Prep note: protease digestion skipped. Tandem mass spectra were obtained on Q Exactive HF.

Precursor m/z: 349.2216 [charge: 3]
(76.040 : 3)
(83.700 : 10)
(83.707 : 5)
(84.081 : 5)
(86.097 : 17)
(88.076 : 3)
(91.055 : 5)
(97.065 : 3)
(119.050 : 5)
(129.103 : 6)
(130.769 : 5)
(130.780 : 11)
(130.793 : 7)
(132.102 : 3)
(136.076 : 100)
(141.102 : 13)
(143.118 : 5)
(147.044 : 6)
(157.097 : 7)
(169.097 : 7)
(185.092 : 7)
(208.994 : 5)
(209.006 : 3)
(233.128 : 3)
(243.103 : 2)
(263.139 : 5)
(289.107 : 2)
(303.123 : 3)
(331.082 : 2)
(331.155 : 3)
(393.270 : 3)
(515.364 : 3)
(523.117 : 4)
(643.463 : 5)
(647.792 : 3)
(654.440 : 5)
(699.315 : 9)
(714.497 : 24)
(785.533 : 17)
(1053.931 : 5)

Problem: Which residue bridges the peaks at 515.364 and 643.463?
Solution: Gap of 128.099 observed, consistent with residue mass 128.095 for lysine (K).

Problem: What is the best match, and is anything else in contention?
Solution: YPAAKRVKL
How sure: 99%

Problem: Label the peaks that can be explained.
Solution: 84.08: K-17 immonium; 86.10: L/I immonium; 132.10: y1; 136.08: Y immonium; 141.10: internal PA-28; 169.10: internal PA; 233.13: a2; 393.27: y7^2; 515.36: y4; 643.46: y5; 714.50: y6; 785.53: y7

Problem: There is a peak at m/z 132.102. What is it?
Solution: Ion y1 is the peak at m/z 132.102: the last residue (L), charge 1+.

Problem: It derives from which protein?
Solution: Myc proto-oncogene protein (MYC, P01106), residues 334 to 342.

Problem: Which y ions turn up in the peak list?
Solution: y1, y4, y5, y6 and y7.

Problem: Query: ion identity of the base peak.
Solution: m/z 136.076, ion Y immonium, the immonium ion of tyrosine.